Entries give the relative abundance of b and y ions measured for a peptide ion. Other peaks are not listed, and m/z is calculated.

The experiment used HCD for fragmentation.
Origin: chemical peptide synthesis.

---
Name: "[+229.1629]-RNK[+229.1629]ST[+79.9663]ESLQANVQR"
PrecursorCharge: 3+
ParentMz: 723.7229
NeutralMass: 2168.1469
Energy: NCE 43
mz_values: [175.119, 303.178, 386.271, 402.246, 429.290, 500.314, 516.289, 587.326, 715.385, 828.469, 915.501, 1044.543]
intensity_values: [999, 130, 140, 80, 80, 130, 90, 190, 170, 180, 190, 160]
assignment: ["y1", "y2", "b1", "y3", "b3(2+)", "b2", "y4", "y5", "y6", "y7", "y8", "y9"]

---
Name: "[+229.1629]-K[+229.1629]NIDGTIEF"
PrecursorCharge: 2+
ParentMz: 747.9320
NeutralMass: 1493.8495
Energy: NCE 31
mz_values: [166.086, 295.129, 465.295, 493.805, 544.329, 587.428, 600.871, 665.393, 701.471, 814.555, 929.582, 986.604, 1087.651, 1200.735, 1329.778]
intensity_values: [20, 20, 589, 60, 559, 20, 519, 999, 20, 30, 70, 30, 120, 70, 20]
assignment: ["y1", "y2", "b4(2+)", "b5(2+)", "b6(2+)", "b1", "b7(2+)", "b8(2+)", "b2", "b3", "b4", "b5", "b6", "b7", "b8"]

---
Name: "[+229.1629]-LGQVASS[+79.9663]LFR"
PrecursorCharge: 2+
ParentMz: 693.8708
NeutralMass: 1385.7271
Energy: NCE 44
mz_values: [175.119, 322.187, 343.254, 400.276, 435.271, 528.334, 627.403, 698.440, 785.472]
intensity_values: [999, 150, 509, 290, 160, 939, 599, 450, 40]
assignment: ["y1", "y2", "b1", "b2", "y3", "b3", "b4", "b5", "b6"]

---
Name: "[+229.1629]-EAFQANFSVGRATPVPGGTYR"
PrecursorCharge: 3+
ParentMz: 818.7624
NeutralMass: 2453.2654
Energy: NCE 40
mz_values: [175.119, 325.666, 338.182, 359.213, 423.727, 430.250, 439.230, 496.251, 553.273, 577.318, 587.820, 650.326, 665.865, 705.377, 709.381, 718.878, 749.394, 754.396, 776.414, 782.915, 804.920, 839.937, 846.447, 853.447, 875.455, 890.457, 902.981, 939.484, 947.495, 980.018, 1008.529, 1013.019, 1018.532, 1037.525, 1048.537, 1124.557, 1140.584, 1223.626, 1280.647]
intensity_values: [999, 67, 155, 810, 33, 621, 55, 89, 100, 655, 22, 977, 44, 810, 55, 200, 111, 67, 511, 155, 200, 89, 955, 111, 144, 588, 222, 89, 255, 44, 111, 111, 477, 211, 344, 189, 155, 67, 67]
assignment: ["y1", "y6(2+)", "y2", "b1", "y8(2+)", "b2", "y3", "y4", "y5", "b3", "y11(2+)", "y6", "y13(2+)", "b4", "y14(2+)", "b11(2+)", "y7", "b12(2+)", "b5", "y15(2+)", "b13(2+)", "y16(2+)", "y8", "b14(2+)", "y17(2+)", "b6", "b15(2+)", "y18(2+)", "y9", "b17(2+)", "b18(2+)", "y19(2+)", "y10", "b7", "y20(2+)", "b8", "b20(2+)", "b9", "b10"]

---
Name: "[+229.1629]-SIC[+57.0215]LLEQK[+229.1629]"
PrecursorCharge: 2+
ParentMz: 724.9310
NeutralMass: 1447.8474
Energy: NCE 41
mz_values: [317.202, 376.276, 430.286, 504.334, 590.317, 633.377, 703.401, 746.461, 816.485, 859.545, 945.528, 1019.576, 1073.586, 1132.660]
intensity_values: [889, 420, 420, 400, 999, 350, 619, 270, 360, 130, 280, 150, 70, 50]
assignment: ["b1", "y1", "b2", "y2", "b3", "y3", "b4", "y4", "b5", "y5", "b6", "y6", "b7", "y7"]

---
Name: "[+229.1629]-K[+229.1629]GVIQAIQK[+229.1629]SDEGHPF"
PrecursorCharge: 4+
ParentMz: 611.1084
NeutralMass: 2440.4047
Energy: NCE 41
mz_values: [166.086, 263.139, 294.218, 322.728, 372.263, 428.805, 492.834, 528.352, 552.038, 584.895, 587.428, 619.391, 644.450, 648.924, 662.405, 681.412, 743.518, 827.553, 856.602, 928.582, 984.661, 993.104, 1021.614, 1055.698, 1168.782]
intensity_values: [50, 999, 30, 70, 250, 190, 470, 360, 100, 120, 30, 310, 30, 60, 160, 240, 60, 40, 50, 80, 50, 60, 60, 60, 30]
assignment: ["y1", "y2", "b1(2+)", "b2(2+)", "b3(2+)", "b4(2+)", "b5(2+)", "b6(2+)", "b9(3+)", "b7(2+)", "b1", "b11(3+)", "b2", "b8(2+)", "b12(3+)", "b13(3+)", "b3", "b9(2+)", "b4", "b11(2+)", "b5", "b12(2+)", "b13(2+)", "b6", "b7"]